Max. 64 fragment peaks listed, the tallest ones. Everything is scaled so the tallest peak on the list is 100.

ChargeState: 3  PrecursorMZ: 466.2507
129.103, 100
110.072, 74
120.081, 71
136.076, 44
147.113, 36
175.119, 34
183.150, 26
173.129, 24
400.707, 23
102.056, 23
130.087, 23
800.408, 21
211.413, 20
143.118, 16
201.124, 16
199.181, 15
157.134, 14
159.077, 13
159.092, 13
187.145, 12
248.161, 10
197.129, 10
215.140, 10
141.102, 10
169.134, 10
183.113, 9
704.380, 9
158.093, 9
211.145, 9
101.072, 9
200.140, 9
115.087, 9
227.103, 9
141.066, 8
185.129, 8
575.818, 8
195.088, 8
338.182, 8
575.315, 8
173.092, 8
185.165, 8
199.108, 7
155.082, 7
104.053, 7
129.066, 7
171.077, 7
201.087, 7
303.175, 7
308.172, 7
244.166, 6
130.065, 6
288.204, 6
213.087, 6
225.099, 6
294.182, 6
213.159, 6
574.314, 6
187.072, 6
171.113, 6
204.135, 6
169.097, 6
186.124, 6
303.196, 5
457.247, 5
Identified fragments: H immonium 110.072; Y immonium 136.076; y1 175.119; y6^2 400.707; E immonium 102.056; y6 800.408; a2 159.077; y1-17 158.093; y2 338.182; y4 574.314; b2 187.072
Best candidate: GEPLTVPEVHYR
Match probability: 85%
Other candidates: none found
Chemical formula: C63H97N17O19
Precursor error: +11.2 ppm
Matched intensity: 28%
Precursor neutral mass: 1395.730 Da
Stretches of unproven order: G1-E2, P3-V6, P7-E8, V9-H10

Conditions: Experimental condition: material: groundwater filter biomass (0.2 µm); setting: karstic carbonate rock aquifer groundwater; extract: phenol-chloroform protein extract, in-gel tryptic digest. Protease used: trypsin. Acquired on Q Exactive HF with HCD.